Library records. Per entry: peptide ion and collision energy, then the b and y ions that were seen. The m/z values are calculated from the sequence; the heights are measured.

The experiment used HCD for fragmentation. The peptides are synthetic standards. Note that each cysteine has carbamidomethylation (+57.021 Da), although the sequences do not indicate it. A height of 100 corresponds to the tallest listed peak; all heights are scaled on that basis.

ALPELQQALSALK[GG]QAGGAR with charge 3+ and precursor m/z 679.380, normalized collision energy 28
175.119 = 3.1 "y1"
185.128 = 18.7 "b2"
303.178 = 3.1 "y3"
360.199 = 15.6 "y4"
401.220 = 9.4 "y7(2+)"
431.236 = 15.6 "y5"
457.762 = 9.4 "y8(2+)"
493.281 = 6.2 "y9(2+)"
536.797 = 9.4 "y10(2+)"
559.295 = 28.1 "y6"
593.339 = 3.1 "y11(2+)"
628.857 = 3.1 "y12(2+)"
692.886 = 6.2 "y13(2+)"
756.916 = 9.4 "y14(2+)"
780.425 = 12.5 "b7"
801.433 = 15.6 "y7"
813.458 = 18.7 "y15(2+)"
877.979 = 6.2 "y16(2+)"
914.517 = 9.4 "y8"
926.505 = 100.0 "y17(2+)"
985.554 = 6.2 "y9"
1051.578 = 6.2 "b10"
1072.586 = 9.4 "y10"
1185.670 = 3.1 "y11"

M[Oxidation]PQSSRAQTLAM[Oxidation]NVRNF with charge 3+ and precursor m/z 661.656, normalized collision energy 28
166.086 = 11.4 "y1"
245.095 = 28.6 "b2"
280.129 = 7.1 "y2"
352.163 = 2.9 "b6(2+)"
373.154 = 17.1 "b3"
387.682 = 2.9 "b7(2+)"
398.692 = 11.4 "y6(2+)"
434.211 = 14.3 "y7(2+)"
436.230 = 24.3 "y3"
451.711 = 17.1 "b8(2+)"
460.186 = 2.9 "b4"
490.753 = 8.6 "y8(2+)"
502.235 = 41.4 "b9(2+)"
535.299 = 14.3 "y4"
541.277 = 5.7 "y9(2+)"
558.777 = 18.6 "b10(2+)"
594.296 = 21.4 "b11(2+)"
605.306 = 1.4 "y10(2+)"
649.342 = 44.3 "y5"
667.813 = 7.1 "b12(2+)"
703.319 = 1.4 "b6"
718.875 = 5.7 "y12(2+)"
724.835 = 5.7 "b13(2+)"
762.391 = 22.9 "y13(2+)"
796.377 = 44.3 "y6"
805.907 = 100.0 "y14(2+)"
852.419 = 4.3 "b15(2+)"
867.414 = 64.3 "y7"
869.936 = 84.3 "y15(2+)"
902.415 = 5.7 "b8"
909.441 = 5.7 "b16(2+)"
918.463 = 67.1 "y16(2+)"
980.498 = 12.9 "y8"
1003.463 = 8.6 "b9"
1081.546 = 8.6 "y9"
1116.547 = 4.3 "b10"

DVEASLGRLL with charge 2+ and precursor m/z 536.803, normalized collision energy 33
132.102 = 7.0 "y1"
215.103 = 100.0 "b2"
245.186 = 7.0 "y2"
286.200 = 3.0 "y5(2+)"
329.716 = 4.0 "y6(2+)"
344.145 = 42.0 "b3"
401.287 = 5.0 "y3"
414.714 = 2.0 "b8(2+)"
415.182 = 9.0 "b4"
458.309 = 63.0 "y4"
502.214 = 2.0 "b5"
571.393 = 21.0 "y5"
658.425 = 47.0 "y6"
729.462 = 43.0 "y7"
828.421 = 3.0 "b8"
858.504 = 41.0 "y8"
941.505 = 1.0 "b9"